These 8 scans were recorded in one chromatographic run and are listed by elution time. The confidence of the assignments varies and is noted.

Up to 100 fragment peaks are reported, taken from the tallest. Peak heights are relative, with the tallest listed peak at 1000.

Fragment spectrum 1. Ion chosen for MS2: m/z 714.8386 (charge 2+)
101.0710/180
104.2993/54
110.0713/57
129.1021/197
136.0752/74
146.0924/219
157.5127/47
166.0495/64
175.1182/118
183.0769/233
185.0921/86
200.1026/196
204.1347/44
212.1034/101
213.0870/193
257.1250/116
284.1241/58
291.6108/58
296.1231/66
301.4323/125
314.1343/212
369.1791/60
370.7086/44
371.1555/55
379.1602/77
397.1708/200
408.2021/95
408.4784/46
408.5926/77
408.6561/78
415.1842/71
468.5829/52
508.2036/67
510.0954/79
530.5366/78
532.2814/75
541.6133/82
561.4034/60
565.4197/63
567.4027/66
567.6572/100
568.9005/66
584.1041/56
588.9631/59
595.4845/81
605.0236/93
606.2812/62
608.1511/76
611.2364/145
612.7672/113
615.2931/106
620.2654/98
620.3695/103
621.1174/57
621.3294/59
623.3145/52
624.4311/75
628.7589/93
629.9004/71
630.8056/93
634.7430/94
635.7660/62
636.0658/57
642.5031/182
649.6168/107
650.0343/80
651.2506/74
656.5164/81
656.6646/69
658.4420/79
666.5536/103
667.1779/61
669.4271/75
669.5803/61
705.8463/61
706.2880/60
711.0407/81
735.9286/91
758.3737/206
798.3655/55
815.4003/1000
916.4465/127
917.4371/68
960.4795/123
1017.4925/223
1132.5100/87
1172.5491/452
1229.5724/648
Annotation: 101.0710 imm(Q), 175.1182 y(1), 183.0769 b(2)-NH3, 200.1026 b(2), 296.1231 internal-PDT-H2O, 314.1343 internal-PDT, 408.2021 y(7)^2+, 415.1842 internal-PDTT, 532.2814 y(5), 606.2812 y(11)-H2O^2+, 615.2931 y(11)^2+, 798.3655 y(7)-NH3, 815.4003 y(7), 916.4465 y(8), 1017.4925 y(9), 1132.5100 y(10), 1229.5724 y(11)
Peptide candidates: {"AQPDTTPE(+57.02)GTQAR": "moderate"}

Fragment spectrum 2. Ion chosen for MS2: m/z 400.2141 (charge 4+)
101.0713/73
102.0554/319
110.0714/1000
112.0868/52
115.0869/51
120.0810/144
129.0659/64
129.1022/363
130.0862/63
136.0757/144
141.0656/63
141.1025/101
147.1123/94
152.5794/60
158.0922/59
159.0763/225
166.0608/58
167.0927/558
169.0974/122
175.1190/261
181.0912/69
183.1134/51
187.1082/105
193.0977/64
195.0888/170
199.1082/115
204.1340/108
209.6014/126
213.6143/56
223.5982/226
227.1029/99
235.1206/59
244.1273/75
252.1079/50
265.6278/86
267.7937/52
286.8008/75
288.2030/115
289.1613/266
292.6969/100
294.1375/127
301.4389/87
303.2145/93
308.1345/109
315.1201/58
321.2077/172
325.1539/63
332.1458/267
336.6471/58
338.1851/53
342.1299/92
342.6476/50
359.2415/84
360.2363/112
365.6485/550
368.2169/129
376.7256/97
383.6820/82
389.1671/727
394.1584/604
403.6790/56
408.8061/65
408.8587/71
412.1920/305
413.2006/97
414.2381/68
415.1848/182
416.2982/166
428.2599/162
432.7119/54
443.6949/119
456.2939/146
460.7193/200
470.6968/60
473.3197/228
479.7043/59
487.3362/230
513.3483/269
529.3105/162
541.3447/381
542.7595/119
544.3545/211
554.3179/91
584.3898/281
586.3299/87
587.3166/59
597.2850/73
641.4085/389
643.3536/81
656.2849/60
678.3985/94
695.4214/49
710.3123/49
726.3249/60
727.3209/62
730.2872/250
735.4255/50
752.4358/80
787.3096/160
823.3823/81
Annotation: 102.0554 imm(E), 110.0714 imm(H), 112.0868 imm(R-NH3), 158.0922 y(1)-NH3, 175.1190 y(1), 289.1613 y(3), 403.6790 y(7)-NH3^2+, 412.1920 y(7)^2+, 428.2599 b(4), 460.7193 y(8)^2+, 513.3483 a(5), 541.3447 b(5), 597.2850 y(5), 678.3985 b(6), 726.3249 y(6), 823.3823 y(7)
Peptide candidates: {"RLSALHPPENH(+57.02)GGR": "low", "RLSALHPPE(+57.02)NHGGR": "very low"}
Positional isomers that this scan does not fully resolve.

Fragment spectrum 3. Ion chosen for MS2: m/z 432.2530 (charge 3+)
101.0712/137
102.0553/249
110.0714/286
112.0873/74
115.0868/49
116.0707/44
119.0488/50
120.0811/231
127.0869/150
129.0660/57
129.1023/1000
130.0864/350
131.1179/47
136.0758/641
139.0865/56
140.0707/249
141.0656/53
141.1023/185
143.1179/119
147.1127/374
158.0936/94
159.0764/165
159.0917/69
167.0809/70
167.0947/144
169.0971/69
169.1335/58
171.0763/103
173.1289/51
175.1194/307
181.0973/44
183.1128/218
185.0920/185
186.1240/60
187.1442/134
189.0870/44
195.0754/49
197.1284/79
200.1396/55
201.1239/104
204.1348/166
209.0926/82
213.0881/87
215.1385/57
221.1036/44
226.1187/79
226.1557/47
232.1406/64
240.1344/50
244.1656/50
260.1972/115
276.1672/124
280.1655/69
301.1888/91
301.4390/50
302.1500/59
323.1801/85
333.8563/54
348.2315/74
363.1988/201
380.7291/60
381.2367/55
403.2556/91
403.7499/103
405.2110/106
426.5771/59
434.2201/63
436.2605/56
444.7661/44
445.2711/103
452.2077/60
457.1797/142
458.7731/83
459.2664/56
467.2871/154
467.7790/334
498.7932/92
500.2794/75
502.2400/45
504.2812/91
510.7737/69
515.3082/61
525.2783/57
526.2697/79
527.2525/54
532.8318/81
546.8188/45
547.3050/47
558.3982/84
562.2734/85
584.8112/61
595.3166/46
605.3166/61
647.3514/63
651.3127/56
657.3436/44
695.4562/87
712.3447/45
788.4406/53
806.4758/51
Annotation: 101.0712 imm(Q), 102.0553 a(1), 110.0714 imm(H), 129.1023 y(1)-H2O, 130.0864 y(1)-NH3, 147.1127 y(1), 187.1442 y(3)^2+, 213.0881 b(2)-H2O, 260.1972 y(2), 348.2315 y(5)^2+, 403.7499 y(6)-NH3^2+, 426.5771 precursor-NH3^3+, 467.7790 y(7)-NH3^2+, 532.8318 y(8)^2+, 558.3982 y(4), 695.4562 y(5)
Peptide candidates: {"ETLQQHK(+57.02)LLK": "low", "ETLQQH(+57.02)KLLK": "very low"}
Positional isomers that this scan does not fully resolve.

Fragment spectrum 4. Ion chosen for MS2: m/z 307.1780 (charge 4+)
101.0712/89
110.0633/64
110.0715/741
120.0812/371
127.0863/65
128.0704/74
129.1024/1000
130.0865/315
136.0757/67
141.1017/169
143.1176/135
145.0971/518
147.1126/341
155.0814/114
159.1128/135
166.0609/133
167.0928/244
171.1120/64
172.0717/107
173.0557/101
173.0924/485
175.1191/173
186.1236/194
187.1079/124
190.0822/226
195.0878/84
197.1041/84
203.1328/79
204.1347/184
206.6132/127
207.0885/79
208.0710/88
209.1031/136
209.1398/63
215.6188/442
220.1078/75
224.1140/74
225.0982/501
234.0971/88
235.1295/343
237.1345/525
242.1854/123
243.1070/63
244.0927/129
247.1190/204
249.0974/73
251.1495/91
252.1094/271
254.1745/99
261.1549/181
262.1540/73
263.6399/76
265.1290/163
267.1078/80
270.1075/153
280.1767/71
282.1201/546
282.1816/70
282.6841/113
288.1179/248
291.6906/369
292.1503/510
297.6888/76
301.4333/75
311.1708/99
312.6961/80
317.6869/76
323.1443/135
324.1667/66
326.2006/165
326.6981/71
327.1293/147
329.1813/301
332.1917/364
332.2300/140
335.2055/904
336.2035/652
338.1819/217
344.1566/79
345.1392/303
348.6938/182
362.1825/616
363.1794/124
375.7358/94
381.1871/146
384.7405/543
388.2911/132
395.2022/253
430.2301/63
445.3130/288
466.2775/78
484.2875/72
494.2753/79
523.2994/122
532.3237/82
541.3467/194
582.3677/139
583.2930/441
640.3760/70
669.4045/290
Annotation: 110.0715 imm(H), 129.1024 y(1)-H2O, 130.0865 y(1)-NH3, 145.0971 a(2), 147.1126 y(1), 155.0814 b(2)-H2O, 173.0924 b(2), 244.0927 internal-ADG, 270.1075 b(3)-H2O, 288.1179 b(3), 291.6906 y(4)^2+, 324.1667 internal-VSH, 326.2006 y(5)-H2O^2+, 326.6981 y(5)-NH3^2+, 327.1293 b(4)-H2O, 332.2300 y(2), 335.2055 y(5)^2+, 338.1819 internal-SHL, 345.1392 b(4), 375.7358 y(6)-H2O^2+, 384.7405 y(6)^2+, 445.3130 y(3), 523.2994 internal-SHLK(+57.02), 582.3677 y(4), 669.4045 y(5)
Peptide candidates: {"TADGIVSHLK(+57.02)K": "low", "TADGIVSH(+57.02)LKK": "very low", "TADGIVSHLKK(+57.02)": "very low"}
Positional isomers that this scan does not fully resolve.

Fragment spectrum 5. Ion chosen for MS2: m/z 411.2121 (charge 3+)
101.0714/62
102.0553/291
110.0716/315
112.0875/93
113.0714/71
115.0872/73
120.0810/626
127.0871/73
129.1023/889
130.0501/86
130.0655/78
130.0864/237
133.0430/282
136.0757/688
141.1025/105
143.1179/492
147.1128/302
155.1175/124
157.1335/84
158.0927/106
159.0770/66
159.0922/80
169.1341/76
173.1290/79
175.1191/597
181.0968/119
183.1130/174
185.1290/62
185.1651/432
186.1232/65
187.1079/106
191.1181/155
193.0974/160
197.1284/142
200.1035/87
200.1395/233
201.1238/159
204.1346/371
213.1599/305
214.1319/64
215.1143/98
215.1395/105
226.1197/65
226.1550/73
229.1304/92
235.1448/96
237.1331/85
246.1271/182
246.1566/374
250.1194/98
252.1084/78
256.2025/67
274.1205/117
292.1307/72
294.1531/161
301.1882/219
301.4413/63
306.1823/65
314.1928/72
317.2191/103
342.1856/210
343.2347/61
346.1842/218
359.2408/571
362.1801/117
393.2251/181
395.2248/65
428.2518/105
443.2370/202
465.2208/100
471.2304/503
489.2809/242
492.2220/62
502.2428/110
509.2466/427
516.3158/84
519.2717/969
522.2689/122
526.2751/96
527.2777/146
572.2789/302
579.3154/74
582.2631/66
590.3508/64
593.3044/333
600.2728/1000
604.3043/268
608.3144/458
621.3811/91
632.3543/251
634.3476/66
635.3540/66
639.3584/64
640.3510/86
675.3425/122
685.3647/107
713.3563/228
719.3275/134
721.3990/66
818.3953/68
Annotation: 101.0714 imm(Q), 102.0553 imm(E), 112.0875 imm(R-NH3), 133.0430 imm(C(cam)), 158.0927 y(1)-NH3, 175.1191 y(1), 214.1319 b(1), 229.1304 y(2)-NH3, 246.1566 y(2), 292.1307 b(4)-NH3^2+, 314.1928 a(2), 342.1856 b(2), 359.2408 y(3), 443.2370 a(3), 471.2304 b(3), 502.2428 y(4)-NH3, 519.2717 y(4), 572.2789 a(4), 582.2631 b(4)-H2O, 600.2728 b(4), 632.3543 y(5), 685.3647 a(5), 713.3563 b(5)
Peptide candidates: {"(+57.02)-RQEELC(+57.02)LAR": "moderate"}

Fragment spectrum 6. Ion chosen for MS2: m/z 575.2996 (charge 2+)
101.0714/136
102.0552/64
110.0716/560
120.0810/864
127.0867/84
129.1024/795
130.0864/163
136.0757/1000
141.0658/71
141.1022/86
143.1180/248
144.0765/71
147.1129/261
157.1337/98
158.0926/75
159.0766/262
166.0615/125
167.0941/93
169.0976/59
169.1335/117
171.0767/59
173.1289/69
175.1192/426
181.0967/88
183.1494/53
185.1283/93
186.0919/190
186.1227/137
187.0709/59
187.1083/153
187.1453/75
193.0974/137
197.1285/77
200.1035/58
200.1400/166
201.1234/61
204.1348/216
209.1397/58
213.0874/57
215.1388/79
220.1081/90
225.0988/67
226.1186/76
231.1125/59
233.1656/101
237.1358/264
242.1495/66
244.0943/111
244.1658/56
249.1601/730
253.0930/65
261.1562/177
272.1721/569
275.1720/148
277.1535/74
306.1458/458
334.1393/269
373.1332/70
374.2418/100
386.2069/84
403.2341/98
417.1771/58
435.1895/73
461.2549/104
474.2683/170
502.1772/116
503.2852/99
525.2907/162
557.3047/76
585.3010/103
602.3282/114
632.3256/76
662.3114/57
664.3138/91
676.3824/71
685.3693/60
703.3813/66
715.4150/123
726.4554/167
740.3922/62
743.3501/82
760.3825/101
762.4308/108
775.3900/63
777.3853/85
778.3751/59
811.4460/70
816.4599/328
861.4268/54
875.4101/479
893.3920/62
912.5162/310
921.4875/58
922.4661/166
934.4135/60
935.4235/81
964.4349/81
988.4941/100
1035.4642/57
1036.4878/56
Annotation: 101.0714 imm(Q), 102.0552 imm(E), 120.0810 imm(F), 129.1024 y(1)-H2O, 130.0864 y(1)-NH3, 147.1129 y(1), 186.1227 y(2)-H2O, 187.1083 y(2)-NH3, 204.1348 y(2), 275.1720 y(3), 306.1458 a(2), 334.1393 b(2), 386.2069 y(4)-NH3, 403.2341 y(4), 417.1771 b(3)-H2O, 435.1895 b(3), 474.2683 y(5), 585.3010 y(6)-NH3, 602.3282 y(6), 715.4150 y(7), 816.4599 y(8)
Peptide candidates: {"(+57.02)-FETLQAQAGK": "low", "FE(+57.02)TLQAQAGK": "very low"}
Positional isomers that this scan does not fully resolve.

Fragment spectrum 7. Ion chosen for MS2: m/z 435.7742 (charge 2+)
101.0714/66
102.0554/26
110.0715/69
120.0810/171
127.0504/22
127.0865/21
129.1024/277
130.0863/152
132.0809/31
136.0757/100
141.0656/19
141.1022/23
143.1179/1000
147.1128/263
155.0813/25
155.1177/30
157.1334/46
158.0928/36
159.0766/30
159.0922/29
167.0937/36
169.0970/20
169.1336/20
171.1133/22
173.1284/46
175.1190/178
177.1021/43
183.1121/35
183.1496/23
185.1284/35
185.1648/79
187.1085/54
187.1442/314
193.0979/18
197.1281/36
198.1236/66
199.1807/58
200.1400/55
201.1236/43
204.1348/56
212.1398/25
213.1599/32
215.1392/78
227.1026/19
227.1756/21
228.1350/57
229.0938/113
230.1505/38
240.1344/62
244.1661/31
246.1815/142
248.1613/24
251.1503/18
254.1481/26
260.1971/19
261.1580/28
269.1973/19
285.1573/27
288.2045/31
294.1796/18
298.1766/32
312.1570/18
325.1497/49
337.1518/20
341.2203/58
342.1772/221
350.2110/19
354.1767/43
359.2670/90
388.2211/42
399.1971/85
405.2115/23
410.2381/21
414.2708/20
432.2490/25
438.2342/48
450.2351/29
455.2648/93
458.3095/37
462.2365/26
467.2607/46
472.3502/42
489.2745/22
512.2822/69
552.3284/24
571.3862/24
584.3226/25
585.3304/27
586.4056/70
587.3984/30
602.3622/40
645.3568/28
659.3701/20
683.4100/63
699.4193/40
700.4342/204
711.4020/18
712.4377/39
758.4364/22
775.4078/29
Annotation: 129.1024 y(1)-H2O, 130.0863 y(1)-NH3, 143.1179 a(1), 147.1128 y(1), 171.1133 b(1), 246.1815 y(2), 285.1573 b(2), 341.2203 internal-NLL, 342.1772 internal-NNL, 359.2670 y(3), 399.1971 b(3), 455.2648 internal-NNLL, 472.3502 y(4), 512.2822 b(4), 683.4100 y(6)-NH3, 700.4342 y(6)
Peptide candidates: {"(+57.02)-LNNLLVK": "high"}
Intensity explained: 44%
Taxon: Equus caballus

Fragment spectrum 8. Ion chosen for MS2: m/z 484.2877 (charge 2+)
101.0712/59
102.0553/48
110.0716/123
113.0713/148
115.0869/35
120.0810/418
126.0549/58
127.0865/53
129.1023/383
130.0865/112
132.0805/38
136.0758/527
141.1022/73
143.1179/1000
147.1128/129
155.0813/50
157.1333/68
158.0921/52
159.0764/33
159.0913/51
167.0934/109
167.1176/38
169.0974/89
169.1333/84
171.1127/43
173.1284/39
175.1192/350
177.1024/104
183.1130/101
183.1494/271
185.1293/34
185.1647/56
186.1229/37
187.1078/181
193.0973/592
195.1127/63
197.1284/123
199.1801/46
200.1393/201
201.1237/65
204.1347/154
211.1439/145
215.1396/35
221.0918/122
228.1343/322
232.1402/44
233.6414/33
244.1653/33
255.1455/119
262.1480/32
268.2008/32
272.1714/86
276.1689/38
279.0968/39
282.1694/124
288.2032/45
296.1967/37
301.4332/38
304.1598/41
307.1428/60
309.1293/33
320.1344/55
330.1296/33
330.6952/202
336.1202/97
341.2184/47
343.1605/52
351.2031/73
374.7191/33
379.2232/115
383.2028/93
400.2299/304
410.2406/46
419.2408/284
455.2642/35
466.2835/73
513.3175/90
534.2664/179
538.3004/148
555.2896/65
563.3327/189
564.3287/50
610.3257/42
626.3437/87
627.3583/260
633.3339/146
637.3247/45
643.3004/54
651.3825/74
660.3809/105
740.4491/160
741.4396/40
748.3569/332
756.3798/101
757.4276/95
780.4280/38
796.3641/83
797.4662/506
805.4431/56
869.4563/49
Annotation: 143.1179 a(1), 158.0921 y(1)-NH3, 171.1127 b(1), 175.1192 y(1), 200.1393 a(2), 228.1343 b(2), 232.1402 y(2), 341.2184 b(3), 383.2028 y(4)-NH3, 400.2299 y(4), 455.2642 b(4), 513.3175 y(5), 610.3257 y(6)-NH3, 627.3583 y(6), 740.4491 y(7), 780.4280 y(8)-NH3, 797.4662 y(8)
Peptide candidates: {"(+57.02)-IGLNLPAGR": "high"}
Intensity explained: 29%

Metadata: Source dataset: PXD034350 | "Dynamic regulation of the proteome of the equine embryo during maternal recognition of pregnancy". Sampled organism(s): Equus caballus. Embryo samples concentrated on 10K Amicon filters, short SDS-PAGE, in-gel reduction, alkylation, LysC and trypsin digestion; nano-LC on a 50 cm C18 EasySpray column coupled to a Q Exactive HF-X, data-dependent acquisition, MaxQuant analysis. Recorded for this sample: material: embryo (conceptus). The peptides result from digestion with trypsin. Fragment ions were generated by HCD.